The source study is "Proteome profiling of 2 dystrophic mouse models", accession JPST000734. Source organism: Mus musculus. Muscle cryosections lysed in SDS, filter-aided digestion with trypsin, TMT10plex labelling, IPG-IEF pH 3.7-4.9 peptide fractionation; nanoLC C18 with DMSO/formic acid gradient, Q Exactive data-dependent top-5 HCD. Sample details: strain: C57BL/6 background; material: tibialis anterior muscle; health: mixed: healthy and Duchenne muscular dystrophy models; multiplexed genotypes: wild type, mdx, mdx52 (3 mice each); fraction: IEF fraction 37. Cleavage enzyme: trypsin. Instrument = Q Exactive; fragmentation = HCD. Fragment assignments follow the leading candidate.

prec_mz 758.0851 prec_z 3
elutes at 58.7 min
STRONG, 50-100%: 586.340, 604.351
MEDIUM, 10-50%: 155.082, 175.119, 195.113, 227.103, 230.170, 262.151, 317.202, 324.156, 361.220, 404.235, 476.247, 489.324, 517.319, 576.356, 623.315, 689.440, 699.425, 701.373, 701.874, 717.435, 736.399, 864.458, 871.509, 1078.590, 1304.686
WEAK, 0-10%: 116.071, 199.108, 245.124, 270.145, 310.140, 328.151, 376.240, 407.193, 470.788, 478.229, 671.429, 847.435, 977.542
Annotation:
y1 +R 175.119
y2 +S 262.151
y3 +V 361.220
y4 +D 476.247
y5 +F 623.315
y6 +I 736.399
y7 +Q 864.458
y8 +L 977.542
y9 +T 1078.590
y11 +PE 1304.686
y12^2 +P 701.373
b1 +(+229.16)-S 317.202
b2 +S 404.235
b3 +I 517.319
b4 +S 604.351
b5 +I 717.435
b7 +PG 871.509
y2-17 245.124
y7-17 847.435
b4-18 586.340
b5-18 699.425
a2 376.240
a3 489.324
a4 576.356
a5 689.440
int. PG 155.082
int. PP 195.113
int. PE-28 199.108
int. PE 227.103
int. PET-18 310.140
int. PPE 324.156
int. PET 328.151
int. PGPPE 478.229
intact tag 230.170
y12^2 13C 701.874
Peptide matches:
  (+229.16)-SSISIPGPPETLQIFDVSR, probability 0.99
Modifications: a TMT 6/10/11-plex tag on the N-terminus
Elemental formula: C99[13C]4H167N24[15N]O32
Error: +0.9 ppm
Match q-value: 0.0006
Protein: Titin (Ttn, A2ASS6)
Protein positions: 31716-31734
Order taken from the database: P6-G7, P9-E10